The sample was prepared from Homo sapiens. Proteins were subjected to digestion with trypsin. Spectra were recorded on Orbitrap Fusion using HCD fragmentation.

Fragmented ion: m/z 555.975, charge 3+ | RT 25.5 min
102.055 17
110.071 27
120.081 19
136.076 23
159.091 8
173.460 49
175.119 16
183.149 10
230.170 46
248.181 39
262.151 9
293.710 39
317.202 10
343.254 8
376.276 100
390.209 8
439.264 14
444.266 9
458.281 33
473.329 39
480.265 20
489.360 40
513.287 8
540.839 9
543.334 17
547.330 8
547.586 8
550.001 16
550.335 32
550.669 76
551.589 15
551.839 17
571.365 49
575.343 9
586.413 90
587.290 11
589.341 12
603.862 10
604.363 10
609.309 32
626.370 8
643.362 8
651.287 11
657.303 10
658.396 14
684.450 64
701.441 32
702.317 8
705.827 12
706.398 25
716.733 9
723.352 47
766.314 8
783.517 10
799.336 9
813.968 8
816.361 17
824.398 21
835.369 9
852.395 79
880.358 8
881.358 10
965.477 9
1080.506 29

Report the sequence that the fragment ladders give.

The uncharged mass of the precursor at m/z 555.975 (3+) is 1664.903 Da.

y series, read from the C-terminus, starting from water plus a proton (19.018):
y1 376.276: +357.258 = K(+229.16)
y2 489.360: +113.084 = L/I
y3 586.413: +97.053 = P
y4 701.441: +115.028 = D
From the last y ion to the intact peptide (MH+): 964.47 = residues left unassigned

b series, read from the N-terminus, beginning at a proton (1.007):
b1 317.202: +316.195 = S with the terminal +229.16
b2 480.265: +163.063 = Y
b3 609.309: +129.044 = E
b4 723.352: +114.043 = N
b5 852.395: +129.043 = E
b6 965.477: +113.082 = L/I
b7 1080.506: +115.029 = D
Difference between MH+ less water and the last b ion: 567.39 = residues left unassigned

The sequence assigned to this spectrum is (+229.16)-SYENELDPLK(+229.16), and its computed mass is 1664.903 Da. These steps cannot tell L from I.

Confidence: 99%
Fragment matches:
102.06  E immonium
136.08  Y immonium
230.17  cleaved tag
293.71  y3++
317.20  b1+
376.28  y1+
480.27  b2+
489.36  y2+
586.41  y3+
609.31  b3+
701.44  y4+
723.35  b4+
824.40  a5+
835.37  b5-NH3+
852.40  b5+
965.48  b6+
1080.51  b7+